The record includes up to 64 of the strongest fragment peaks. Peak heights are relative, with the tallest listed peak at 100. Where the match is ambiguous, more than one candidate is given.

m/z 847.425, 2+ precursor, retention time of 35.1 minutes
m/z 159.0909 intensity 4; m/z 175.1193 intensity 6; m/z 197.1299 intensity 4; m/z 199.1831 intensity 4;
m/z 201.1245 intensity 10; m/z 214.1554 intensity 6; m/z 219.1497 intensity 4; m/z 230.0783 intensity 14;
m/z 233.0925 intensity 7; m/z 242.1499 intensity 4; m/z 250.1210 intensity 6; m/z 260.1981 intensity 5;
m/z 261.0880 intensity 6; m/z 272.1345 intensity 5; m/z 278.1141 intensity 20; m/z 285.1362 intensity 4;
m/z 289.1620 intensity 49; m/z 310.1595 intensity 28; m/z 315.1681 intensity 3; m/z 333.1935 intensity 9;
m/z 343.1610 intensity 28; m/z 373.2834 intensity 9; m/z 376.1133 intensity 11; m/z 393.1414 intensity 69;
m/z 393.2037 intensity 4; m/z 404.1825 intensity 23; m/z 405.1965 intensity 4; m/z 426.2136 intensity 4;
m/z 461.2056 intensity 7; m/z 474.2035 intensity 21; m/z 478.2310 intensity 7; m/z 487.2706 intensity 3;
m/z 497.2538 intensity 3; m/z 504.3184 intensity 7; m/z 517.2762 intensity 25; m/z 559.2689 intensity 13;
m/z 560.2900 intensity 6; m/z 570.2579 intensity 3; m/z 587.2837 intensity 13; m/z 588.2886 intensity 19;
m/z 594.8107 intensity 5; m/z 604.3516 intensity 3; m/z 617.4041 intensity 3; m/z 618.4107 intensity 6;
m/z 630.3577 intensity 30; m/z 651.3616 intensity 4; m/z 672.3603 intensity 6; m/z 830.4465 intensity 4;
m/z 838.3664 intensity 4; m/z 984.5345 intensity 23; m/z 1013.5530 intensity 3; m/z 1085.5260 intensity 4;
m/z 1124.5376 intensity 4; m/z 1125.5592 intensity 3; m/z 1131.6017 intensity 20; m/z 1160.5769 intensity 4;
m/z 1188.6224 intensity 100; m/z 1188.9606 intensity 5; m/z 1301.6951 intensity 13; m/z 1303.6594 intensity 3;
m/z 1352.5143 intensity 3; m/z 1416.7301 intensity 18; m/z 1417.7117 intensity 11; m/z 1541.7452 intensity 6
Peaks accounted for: 175.1193 [y1 +R], 289.1620 [y2 +N], 517.2762 [y4 +ID], 630.3577 [y5 +I], 984.5345 [y6 +K[Biotin]], 1131.6017 [y7 +F], 1188.6224 [y8 +G], 594.8107 [y8 2+], 1301.6951 [y9 +I], 651.3616 [y9 2+], 1416.7301 [y10 +D], 278.1141 [b2 +YN], 393.1414 [b3 +D], 272.1345 [y2-NH3], 261.0880 [b2-NH3], 376.1133 [b3-NH3], 250.1210 [a2], 230.0783 [int ND], 343.1610 [int NDI], 559.2689 [int GFK[Biotin]]
Peptide: YNDIGFK[Biotin]IIDNR
Estimated probability: 0.90
Not ruled out: none
Elemental formula: C76H116N20O22S
Calculated mass: 1692.8294 Da
Cleavages seen: 9 of 11
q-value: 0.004
Precursor neutral mass: 1692.835 Da
Order not fixed by the main ion series: Y1-N2, I9-D10

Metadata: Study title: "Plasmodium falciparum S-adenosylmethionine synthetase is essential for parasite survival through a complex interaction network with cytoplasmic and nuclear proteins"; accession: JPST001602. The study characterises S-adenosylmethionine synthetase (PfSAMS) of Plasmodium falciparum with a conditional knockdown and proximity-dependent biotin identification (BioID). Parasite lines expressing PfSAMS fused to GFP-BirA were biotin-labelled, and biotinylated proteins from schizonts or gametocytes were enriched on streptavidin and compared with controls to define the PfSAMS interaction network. Proteolytic enzyme: trypsin. For these spectra the fragmentation method was HCD.